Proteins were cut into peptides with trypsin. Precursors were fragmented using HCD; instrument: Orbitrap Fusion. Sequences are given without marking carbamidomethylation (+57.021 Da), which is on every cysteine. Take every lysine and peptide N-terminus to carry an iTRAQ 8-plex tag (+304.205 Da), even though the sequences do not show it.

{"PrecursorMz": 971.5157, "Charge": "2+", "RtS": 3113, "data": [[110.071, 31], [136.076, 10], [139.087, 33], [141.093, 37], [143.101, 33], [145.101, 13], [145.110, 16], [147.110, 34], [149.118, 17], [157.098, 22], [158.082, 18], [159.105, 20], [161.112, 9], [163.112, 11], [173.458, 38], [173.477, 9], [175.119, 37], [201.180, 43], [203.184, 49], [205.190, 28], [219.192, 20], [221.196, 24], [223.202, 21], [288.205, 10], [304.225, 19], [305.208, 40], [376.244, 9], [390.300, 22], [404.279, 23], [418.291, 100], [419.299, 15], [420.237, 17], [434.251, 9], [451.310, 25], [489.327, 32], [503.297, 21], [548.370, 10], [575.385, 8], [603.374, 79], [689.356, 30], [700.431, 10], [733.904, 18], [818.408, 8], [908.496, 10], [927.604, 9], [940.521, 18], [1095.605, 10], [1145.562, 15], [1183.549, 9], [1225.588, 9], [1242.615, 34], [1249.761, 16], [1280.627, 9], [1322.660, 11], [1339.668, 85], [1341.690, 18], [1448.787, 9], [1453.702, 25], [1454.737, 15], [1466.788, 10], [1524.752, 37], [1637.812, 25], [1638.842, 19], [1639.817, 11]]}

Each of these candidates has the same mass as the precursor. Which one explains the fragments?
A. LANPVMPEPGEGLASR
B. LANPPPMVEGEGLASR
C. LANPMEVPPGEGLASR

Choose B, LANPPPMVEGEGLASR.

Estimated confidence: almost certain, 99%
Explained peaks: 175.119 = y1 +R | 503.297 = y5 | 689.356 = y7 +GE | 818.408 = y8 +E | 1145.562 = y11 +PMV | 1242.615 = y12 +P | 1339.668 = y13 +P | 1453.702 = y14 +N | 1524.752 = y15 +A | 418.291 = b1 +L | 489.327 = b2 +A | 603.374 = b3 +N | 700.431 = b4 +P | 1225.588 = y12-NH3 | 1322.660 = y13-NH3 | 390.300 = a1 | 575.385 = a3